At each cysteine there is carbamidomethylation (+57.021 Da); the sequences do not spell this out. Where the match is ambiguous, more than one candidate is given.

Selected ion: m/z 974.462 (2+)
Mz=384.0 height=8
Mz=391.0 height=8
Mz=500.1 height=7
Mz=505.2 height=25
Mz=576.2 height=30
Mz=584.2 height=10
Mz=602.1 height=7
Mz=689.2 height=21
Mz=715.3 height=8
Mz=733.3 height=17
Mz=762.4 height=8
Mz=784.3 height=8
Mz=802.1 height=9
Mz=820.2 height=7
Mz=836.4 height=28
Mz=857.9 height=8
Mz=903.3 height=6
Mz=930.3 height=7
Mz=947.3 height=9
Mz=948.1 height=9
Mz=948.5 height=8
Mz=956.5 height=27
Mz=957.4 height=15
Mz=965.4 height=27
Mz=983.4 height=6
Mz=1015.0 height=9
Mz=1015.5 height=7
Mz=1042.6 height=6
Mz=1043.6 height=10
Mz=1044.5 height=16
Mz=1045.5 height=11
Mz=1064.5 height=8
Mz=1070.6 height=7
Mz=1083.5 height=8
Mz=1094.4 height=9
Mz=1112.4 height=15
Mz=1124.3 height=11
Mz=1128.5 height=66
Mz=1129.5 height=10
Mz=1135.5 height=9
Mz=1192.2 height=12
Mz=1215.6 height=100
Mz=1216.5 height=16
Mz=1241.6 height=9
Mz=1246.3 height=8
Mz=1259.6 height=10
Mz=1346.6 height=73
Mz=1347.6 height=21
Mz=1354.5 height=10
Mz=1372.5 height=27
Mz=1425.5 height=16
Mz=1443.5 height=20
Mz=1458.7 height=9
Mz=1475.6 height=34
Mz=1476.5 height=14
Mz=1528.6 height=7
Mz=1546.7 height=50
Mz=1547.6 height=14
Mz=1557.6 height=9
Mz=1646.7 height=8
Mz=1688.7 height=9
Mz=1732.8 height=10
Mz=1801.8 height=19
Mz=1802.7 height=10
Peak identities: 391.0 y3+, 505.2 y4+, 576.2 y5+, 689.2 y6+, 836.4 y7+, 1128.5 y9+, 1215.6 y10+, 1346.6 y11+, 1475.6 y12+, 1546.7 y13+, 1732.8 y15+, 602.1 b6+, 733.3 b7+, 820.2 b8+, 983.4 b9+, 1112.4 b10+, 1372.5 b12+, 1443.5 b13+, 1557.6 b14+, 1688.7 b15+, 1801.8 b16+, 947.3 y8-H2O+, 1528.6 y13-H2O+, 857.9 y15-H2O++, 584.2 b6-H2O+, 715.3 b7-H2O+, 1094.4 b10-H2O+, 1354.5 b12-H2O+, 1425.5 b13-H2O+, 1129.5 y9+ M+1, 1216.5 y10+ M+1, 1347.6 y11+ M+1, 1476.5 y12+ M+1, 1547.6 y13+ M+1, 1802.7 b16+ M+1
Shortlist:
- SQSVAEMSYEFIANMLK - almost certain
Modifications: none; Calculated mass: 1946.9118 Da; Explained intensity: 71%; Backbone bonds with an ion: 14 of 16; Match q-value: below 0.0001; Order not fixed by the main ion series: S1-Q2, S3-V4

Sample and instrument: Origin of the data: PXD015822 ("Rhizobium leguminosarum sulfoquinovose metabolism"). The sample derives from Rhizobium cf. leguminosarum. The sample: material: whole cell lysate; treatment: sulfoquinovose. Enzyme: trypsin. Precursors were fragmented using CID; instrument: LTQ Orbitrap Elite. Fragment m/z values are accurate only to about 0.5.